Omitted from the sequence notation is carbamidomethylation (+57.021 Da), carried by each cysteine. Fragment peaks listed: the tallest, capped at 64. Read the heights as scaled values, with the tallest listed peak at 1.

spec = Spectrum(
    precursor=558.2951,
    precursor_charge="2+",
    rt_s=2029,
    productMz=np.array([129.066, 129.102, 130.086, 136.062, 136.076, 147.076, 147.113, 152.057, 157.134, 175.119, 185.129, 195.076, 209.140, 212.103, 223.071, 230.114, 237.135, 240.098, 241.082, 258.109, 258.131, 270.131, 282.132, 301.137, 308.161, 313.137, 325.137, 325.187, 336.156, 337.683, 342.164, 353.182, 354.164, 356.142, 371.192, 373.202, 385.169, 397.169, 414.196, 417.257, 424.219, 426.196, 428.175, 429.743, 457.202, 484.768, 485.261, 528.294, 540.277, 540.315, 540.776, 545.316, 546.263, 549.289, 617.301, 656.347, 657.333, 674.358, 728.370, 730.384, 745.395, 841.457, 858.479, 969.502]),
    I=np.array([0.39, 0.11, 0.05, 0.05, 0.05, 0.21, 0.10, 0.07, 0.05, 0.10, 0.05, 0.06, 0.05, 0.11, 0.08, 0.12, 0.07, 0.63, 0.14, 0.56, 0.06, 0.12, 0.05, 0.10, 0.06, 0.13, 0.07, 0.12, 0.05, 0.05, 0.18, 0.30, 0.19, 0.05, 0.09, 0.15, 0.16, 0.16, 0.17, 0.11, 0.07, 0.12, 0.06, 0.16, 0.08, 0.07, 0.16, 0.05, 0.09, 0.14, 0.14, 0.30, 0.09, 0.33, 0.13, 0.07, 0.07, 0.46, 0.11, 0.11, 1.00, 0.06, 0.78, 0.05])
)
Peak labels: 129.10 (y1-H2O), 130.09 (y1-NH3), 147.11 (y1), 157.13 (internal-LA-CO), 185.13 (internal-LA), 230.11 (a2), 240.10 (b2-H2O), 241.08 (b2-NH3), 258.11 (b2), 337.68 (y5^2+), 353.18 (b3-H2O), 354.16 (b3-NH3), 371.19 (b3), 373.20 (y6^2+), 417.26 (y3), 424.22 (b4-H2O), 429.74 (y7^2+), 484.77 (y8-H2O^2+), 485.26 (y8-NH3^2+), 528.29 (y4-NH3), 545.32 (y4), 549.29 (precursor-H2O^2+), 656.35 (y5-H2O), 657.33 (y5-NH3), 674.36 (y5), 728.37 (y6-NH3), 745.40 (y6), 841.46 (y7-NH3), 858.48 (y7)
Best candidate: EQLAEQNRK
P(correct): 0.99
Modified residues: none
Chemical formula: C45H78N16O17
Calculated mass: 1114.5731 Da
Mass error: +2.3 ppm
Matched intensity: 63%
Protein: Keratin, type I cytoskeletal 10 (KRT10, P13645)
Order not fixed by the main ion series: E1-Q2, N7-R8

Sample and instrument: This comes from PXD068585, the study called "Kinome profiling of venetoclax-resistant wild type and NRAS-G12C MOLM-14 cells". Sample organism: Homo sapiens. Proteolysis was carried out with trypsin. Precursors were fragmented using HCD; instrument: Q Exactive HF.